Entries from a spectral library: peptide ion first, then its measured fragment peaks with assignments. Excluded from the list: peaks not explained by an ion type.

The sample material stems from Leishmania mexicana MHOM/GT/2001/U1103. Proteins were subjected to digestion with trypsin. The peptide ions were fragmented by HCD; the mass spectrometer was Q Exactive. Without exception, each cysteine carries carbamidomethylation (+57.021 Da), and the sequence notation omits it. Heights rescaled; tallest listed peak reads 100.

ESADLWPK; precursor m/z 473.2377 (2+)
187.071;6 = internal AD,
189.087;6 = a2,
199.071;8 = b2-H2O,
201.123;4 = internal DL-CO,
226.155;17 = y2-H2O,
227.139;2 = y2-NH3,
229.117;1 = internal DL,
244.165;100 = y2,
256.146;2 = internal WP-CO,
270.108;6 = b3-H2O,
272.174;3 = internal LW-CO,
274.103;8 = internal SAD,
284.138;2 = internal WP,
300.170;3 = internal LW,
385.135;19 = b4-H2O,
387.188;2 = internal SADL,
413.216;5 = y3-NH3,
430.246;17 = y3,
486.236;3 = internal ADLW,
543.330;7 = y4,
658.355;11 = y5,
684.295;3 = b6-H2O,
729.397;4 = y6
P(correct): 99%

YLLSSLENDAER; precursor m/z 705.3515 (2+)
183.113;4 = internal LS-H2O,
199.181;5 = internal LL-CO,
201.087;2 = internal AE,
201.123;8 = internal LS,
227.175;2 = internal LL,
230.077;9 = internal ND,
243.134;3 = internal LE,
249.160;100 = a2,
270.145;9 = internal LSS-H2O,
277.155;43 = b2,
286.153;1 = y2-H2O,
287.135;2 = y2-NH3,
288.155;2 = internal LSS,
301.114;2 = internal NDA,
304.161;3 = y2,
341.109;3 = internal END-H2O,
358.171;3 = y3-NH3,
359.119;2 = internal END,
372.230;2 = b3-H2O,
375.199;36 = y3,
390.239;2 = b3,
430.159;2 = internal ENDA,
472.206;2 = internal LEND,
473.201;2 = y4-NH3,
490.225;6 = y4,
587.240;5 = y5-NH3,
604.268;21 = y5,
715.300;4 = y6-H2O,
716.291;3 = y6-NH3,
733.310;25 = y6,
829.370;1 = y7-NH3,
846.393;19 = y7,
915.415;2 = y8-H2O,
916.409;3 = y8-NH3,
933.427;33 = y8,
1002.447;7 = y9-H2O,
1003.430;5 = y9-NH3,
1020.459;75 = y9,
1115.534;6 = y10-H2O,
1116.522;5 = y10-NH3,
1133.544;49 = y10,
1246.625;5 = y11
P(correct): 99%